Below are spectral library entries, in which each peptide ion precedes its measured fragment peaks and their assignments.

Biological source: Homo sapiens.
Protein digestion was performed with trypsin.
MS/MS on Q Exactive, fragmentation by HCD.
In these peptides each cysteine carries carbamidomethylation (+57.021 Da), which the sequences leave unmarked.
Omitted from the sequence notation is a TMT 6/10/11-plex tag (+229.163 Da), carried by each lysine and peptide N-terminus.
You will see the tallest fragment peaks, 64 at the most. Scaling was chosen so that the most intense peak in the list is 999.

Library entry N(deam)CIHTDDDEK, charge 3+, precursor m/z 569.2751
pic 166.061 / 131
pic 173.149 / 37
pic 175.156 / 43
pic 176.160 / 48
pic 188.160 / 89
pic 193.108 / 30
pic 207.124 / 40
pic 221.103 / 33 = int(HT-H2O)
pic 230.170 / 999 = cleaved tag
pic 235.119 / 278
pic 239.114 / 45 = int(HT)
pic 248.181 / 481
pic 267.109 / 46
pic 273.213 / 118
pic 299.192 / 82
pic 345.197 / 573 = b1
pic 362.204 / 31
pic 362.224 / 75
pic 364.191 / 394
pic 365.238 / 32
pic 376.276 / 455 = y1
pic 378.189 / 197 = b4++
pic 392.225 / 81
pic 414.219 / 85
pic 420.274 / 47
pic 422.262 / 29
pic 422.562 / 99
pic 428.712 / 48 = b5++
pic 441.229 / 42
pic 447.314 / 88
pic 454.784 / 386
pic 477.230 / 39 = a2
pic 487.308 / 106 = y2-H2O
pic 500.288 / 101
pic 505.228 / 951 = b2
pic 505.318 / 413 = y2
pic 519.305 / 256
pic 527.302 / 30
pic 535.751 / 95 = y7-H2O++
pic 537.298 / 46
pic 537.831 / 119
pic 550.341 / 36
pic 551.303 / 35
pic 553.068 / 78
pic 563.272 / 33 = parent-H2O+++
pic 564.808 / 100
pic 584.195 / 39
pic 590.318 / 542 = a3
pic 601.252 / 31 = b8++
pic 601.295 / 30 = y8++
pic 602.372 / 33
pic 618.312 / 733 = b3
pic 620.346 / 223 = y3
pic 665.366 / 30
pic 696.352 / 42
pic 697.355 / 67
pic 735.371 / 248 = y4
pic 755.369 / 33 = b4
pic 775.903 / 37
pic 787.359 / 242
pic 823.441 / 32
pic 850.397 / 236 = y5
pic 951.446 / 192 = y6
pic 1570.707 / 32
Conf.: 0.99

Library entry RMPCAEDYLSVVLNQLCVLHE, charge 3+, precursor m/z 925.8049
pic 120.081 / 60
pic 136.076 / 95 = Imm-Y
pic 159.092 / 52
pic 175.119 / 54
pic 214.155 / 212 = int(QL-CO)
pic 230.170 / 241 = cleaved tag
pic 239.114 / 48
pic 242.150 / 248 = int(QL)
pic 243.109 / 82 = int(NQ)
pic 251.150 / 124 = int(LH)
pic 267.109 / 109 = y2-H2O
pic 284.135 / 179
pic 315.259 / 63
pic 322.187 / 250
pic 341.218 / 232
pic 343.254 / 84
pic 356.192 / 83 = int(LNQ)
pic 373.190 / 50 = int(LCV)
pic 376.276 / 182
pic 380.193 / 50 = y3-H2O
pic 386.272 / 50 = b1
pic 397.220 / 64
pic 414.177 / 146
pic 437.215 / 47
pic 442.172 / 108
pic 454.303 / 89
pic 456.338 / 60
pic 475.344 / 52
pic 487.741 / 61 = b6++
pic 490.319 / 62
pic 500.285 / 51 = b2-NH3
pic 509.263 / 55
pic 523.346 / 63
pic 545.255 / 999 = b7++
pic 612.403 / 98
pic 612.788 / 51
pic 626.786 / 262 = b8++
pic 653.382 / 65
pic 656.318 / 53
pic 669.337 / 71
pic 683.328 / 180 = b9++
pic 712.845 / 51
pic 717.839 / 430 = b10-H2O++
pic 726.844 / 396 = b10++
pic 762.378 / 45
pic 766.467 / 46
pic 767.373 / 175 = b11-H2O++
pic 776.379 / 191 = b11++
pic 825.913 / 188 = b12++
pic 847.476 / 89
pic 882.457 / 50 = b13++
pic 1002.433 / 46
pic 1003.522 / 50
pic 1004.005 / 52
pic 1072.474 / 46 = b7-NH3
pic 1089.502 / 222 = b7
pic 1100.593 / 134
pic 1116.668 / 64
pic 1117.669 / 92
pic 1252.565 / 77 = b8
pic 1260.619 / 57
pic 1434.671 / 45 = b10-H2O
pic 1523.759 / 62 = a11
pic 1551.752 / 49 = b11
Conf.: 0.90

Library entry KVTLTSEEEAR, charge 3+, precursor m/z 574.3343
pic 158.092 / 227 = y1-NH3
pic 175.119 / 644 = y1
pic 186.153 / 116
pic 188.159 / 119
pic 229.129 / 139 = y2-NH3
pic 230.170 / 913 = cleaved tag
pic 241.081 / 49 = int(EE-H2O)
pic 246.156 / 999 = y2
pic 247.196 / 54
pic 248.181 / 405
pic 259.092 / 44 = int(EE)
pic 280.220 / 329
pic 294.217 / 332 = b1++
pic 329.754 / 417
pic 343.752 / 282 = b2++
pic 372.261 / 54
pic 372.282 / 45
pic 375.198 / 185 = y3
pic 376.276 / 270
pic 380.278 / 208
pic 385.270 / 45 = b3-H2O++
pic 394.276 / 489 = b3++
pic 429.304 / 59
pic 433.309 / 123
pic 436.820 / 325
pic 450.818 / 255 = b4++
pic 474.330 / 49
pic 479.326 / 57
pic 492.335 / 50 = b5-H2O++
pic 501.342 / 232 = b5++
pic 504.241 / 206 = y4
pic 530.858 / 58
pic 535.850 / 103 = b6-H2O++
pic 544.859 / 234 = b6++
pic 559.989 / 180
pic 568.331 / 52 = parent-H2O+++
pic 586.375 / 52
pic 587.427 / 42 = b1
pic 588.436 / 43
pic 595.381 / 132
pic 600.374 / 168 = b7-H2O++
pic 609.378 / 479 = b7++
pic 633.283 / 44 = y5
pic 659.899 / 45
pic 660.407 / 85
pic 673.900 / 359 = b8++
pic 720.315 / 107 = y6
pic 724.424 / 61
pic 738.421 / 298 = b9++
pic 747.412 / 60
pic 760.921 / 52
pic 774.438 / 120
pic 781.932 / 231
pic 782.431 / 390
pic 783.937 / 733
pic 821.365 / 210 = y7
pic 934.444 / 121 = y8
pic 991.521 / 49
pic 1035.490 / 213 = y9
pic 1076.509 / 44
pic 1134.561 / 157 = y10
pic 1404.736 / 60
pic 1406.737 / 128
pic 1412.746 / 124
Conf.: 0.99

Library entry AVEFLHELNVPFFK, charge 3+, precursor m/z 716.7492
pic 120.081 / 208 = Imm-F
pic 136.076 / 86
pic 159.091 / 41
pic 175.119 / 120
pic 197.128 / 35 = int(VP)
pic 217.134 / 91 = int(PF-CO)
pic 228.134 / 38 = int(LN)
pic 230.170 / 546 = cleaved tag
pic 239.114 / 41 = int(HE-CO)
pic 243.134 / 36 = int(EL)
pic 245.128 / 73 = int(PF)
pic 248.180 / 210
pic 249.098 / 45 = int(HE-H2O)
pic 267.109 / 112 = int(HE)
pic 273.212 / 49 = a1
pic 288.203 / 65
pic 301.208 / 107 = b1
pic 359.212 / 42
pic 372.280 / 49 = a2
pic 376.275 / 415 = y1
pic 378.713 / 70
pic 380.192 / 37 = int(LHE)
pic 400.275 / 99 = b2
pic 414.231 / 43
pic 435.767 / 36
pic 447.312 / 51
pic 449.771 / 81
pic 463.768 / 505 = b6++
pic 475.272 / 47
pic 494.235 / 38 = int(HELN)
pic 501.323 / 37 = a3
pic 513.359 / 43
pic 514.293 / 104
pic 523.344 / 418 = y2
pic 528.289 / 639 = b7++
pic 529.321 / 343 = b3
pic 539.339 / 92
pic 584.399 / 37
pic 584.832 / 132 = b8++
pic 588.356 / 52
pic 619.342 / 95
pic 641.852 / 113 = b9++
pic 648.393 / 112 = a4
pic 669.380 / 39
pic 670.412 / 162 = y3
pic 675.388 / 41
pic 676.386 / 660 = b4
pic 685.386 / 41
pic 685.912 / 55
pic 691.387 / 36 = b10++
pic 761.475 / 107 = a5
pic 766.462 / 49
pic 767.465 / 905 = y4
pic 789.471 / 999 = b5
pic 805.430 / 73
pic 811.932 / 84
pic 827.454 / 58
pic 866.531 / 49 = y5
pic 874.996 / 36
pic 926.530 / 51 = b6
pic 974.492 / 41
pic 980.578 / 37 = y6
pic 1276.697 / 38
pic 1279.698 / 40
Conf.: 0.99